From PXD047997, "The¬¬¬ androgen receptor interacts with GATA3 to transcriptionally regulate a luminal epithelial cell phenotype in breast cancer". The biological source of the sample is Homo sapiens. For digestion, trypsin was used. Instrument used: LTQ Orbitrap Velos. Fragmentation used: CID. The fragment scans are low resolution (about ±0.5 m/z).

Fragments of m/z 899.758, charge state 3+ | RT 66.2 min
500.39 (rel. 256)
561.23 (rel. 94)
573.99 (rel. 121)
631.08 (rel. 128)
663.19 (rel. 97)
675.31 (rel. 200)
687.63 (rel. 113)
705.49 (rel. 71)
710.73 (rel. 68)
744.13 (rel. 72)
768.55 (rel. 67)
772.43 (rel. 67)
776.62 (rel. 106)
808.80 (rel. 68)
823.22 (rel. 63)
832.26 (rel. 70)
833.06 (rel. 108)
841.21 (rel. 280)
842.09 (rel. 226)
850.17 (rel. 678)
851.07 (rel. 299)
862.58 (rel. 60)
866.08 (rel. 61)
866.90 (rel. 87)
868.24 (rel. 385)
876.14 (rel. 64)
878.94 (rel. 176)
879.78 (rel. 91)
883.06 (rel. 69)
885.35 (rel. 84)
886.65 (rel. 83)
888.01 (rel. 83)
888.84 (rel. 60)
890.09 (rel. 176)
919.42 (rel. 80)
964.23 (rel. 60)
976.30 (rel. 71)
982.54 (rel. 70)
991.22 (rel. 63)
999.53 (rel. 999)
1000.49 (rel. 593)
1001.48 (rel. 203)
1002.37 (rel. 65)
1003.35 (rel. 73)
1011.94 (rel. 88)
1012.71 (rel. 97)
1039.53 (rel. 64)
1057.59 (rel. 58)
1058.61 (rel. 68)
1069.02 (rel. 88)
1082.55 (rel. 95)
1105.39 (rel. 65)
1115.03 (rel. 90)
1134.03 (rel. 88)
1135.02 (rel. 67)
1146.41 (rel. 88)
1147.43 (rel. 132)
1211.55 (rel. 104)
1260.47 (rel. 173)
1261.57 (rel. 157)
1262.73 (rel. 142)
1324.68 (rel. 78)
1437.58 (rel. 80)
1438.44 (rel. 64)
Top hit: NKDQQSAFYEILNM[+15.9949]PNLNEEQR (prob. 90%)
PTMs: oxidation on M14
Elemental formula: C114H177N33O41S
Calculated mass: 2696.2500 Da
Cleavages seen: 10 of 21
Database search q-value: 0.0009
Protein match: Immunoglobulin G-binding protein A (spa, P38507)
Taxon: Staphylococcus aureus
Order taken from the database: N1-A7, P15-L17, E19-R22
Peak identities:
mz,ion
500.39,y8²⁺
561.23,y4
573.99,y9²⁺
631.08,y10²⁺
663.19,b11²⁺
675.31,y5
687.63,y11²⁺
744.13,y12²⁺
772.43,b7
776.62,b13²⁺
850.17,b14²⁺
885.35,y7-NH3
890.09,y14²⁺
919.42,b8
982.54,y8-NH3
999.53,y8
1000.49,y8 13C
1011.94,b17²⁺
1069.02,b18²⁺
1082.55,b9
1146.41,y9
1211.55,b10
1260.47,y10
1261.57,y10 13C
1324.68,b11
1437.58,b12
1438.44,b12 13C